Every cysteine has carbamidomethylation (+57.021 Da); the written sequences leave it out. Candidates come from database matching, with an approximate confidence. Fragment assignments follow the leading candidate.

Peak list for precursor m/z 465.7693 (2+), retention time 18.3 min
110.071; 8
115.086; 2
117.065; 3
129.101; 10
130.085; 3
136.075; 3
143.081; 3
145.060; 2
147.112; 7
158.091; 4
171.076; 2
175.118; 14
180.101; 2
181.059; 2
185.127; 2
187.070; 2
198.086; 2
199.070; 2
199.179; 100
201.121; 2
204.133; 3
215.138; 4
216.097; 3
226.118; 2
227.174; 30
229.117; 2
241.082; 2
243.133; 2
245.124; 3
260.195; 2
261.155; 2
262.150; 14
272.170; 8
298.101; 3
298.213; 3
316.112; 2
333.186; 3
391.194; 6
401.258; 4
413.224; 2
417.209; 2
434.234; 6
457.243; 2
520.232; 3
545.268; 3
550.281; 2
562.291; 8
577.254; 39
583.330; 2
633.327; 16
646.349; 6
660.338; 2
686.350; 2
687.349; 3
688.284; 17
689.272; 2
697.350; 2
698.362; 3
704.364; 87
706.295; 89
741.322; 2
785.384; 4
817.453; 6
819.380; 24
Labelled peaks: a2+ (199.18), y7+ (704.36), b2+ (227.17), y6+ (633.33), y1+ (175.12), y5+ (562.29), y8+ (817.45), y4+ (434.23), y1-NH3+ (158.09), internal-AA (143.08), b3+ (298.21), y5-NH3+ (545.27), y3+ (333.19), internal-AA-CO (115.09), y4-NH3+ (417.21), y7-H2O+ (686.35), internal-IA (185.13)
Call: LIAAQTGTR (99%)
PTMs: none
Chemical formula: C39H71N13O13
Error: -5.8 ppm
Share of listed intensity explained: 48%
Bond coverage: 7 of 8
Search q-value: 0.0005
Protein match: Ubiquitin-like protein 5 (UBL5, Q9BZL1)
Position in protein: 30-38
Species: Homo sapiens
Neutral mass: 929.524 Da
Residues whose order the peaks leave open: G7-T8
Looks chimeric with: LLEGEESR [z=2] - y2+ (262.15), y3+ (391.19), y4+ (520.23), y5+ (577.25), y6+ (706.30), y7+ (819.38)

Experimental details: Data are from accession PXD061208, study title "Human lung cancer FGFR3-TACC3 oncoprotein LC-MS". Taxon: Homo sapiens. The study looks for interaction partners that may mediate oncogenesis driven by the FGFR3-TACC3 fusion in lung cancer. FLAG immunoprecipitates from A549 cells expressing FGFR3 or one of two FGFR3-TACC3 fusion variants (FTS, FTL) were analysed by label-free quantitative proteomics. Sample details: strain: A549; material: cell lysate immunoprecipitate; extract: anti-FLAG immunoprecipitation. Enzyme used for proteolysis: trypsin. Fragmentation by HCD; spectra measured on Orbitrap Exploris 480.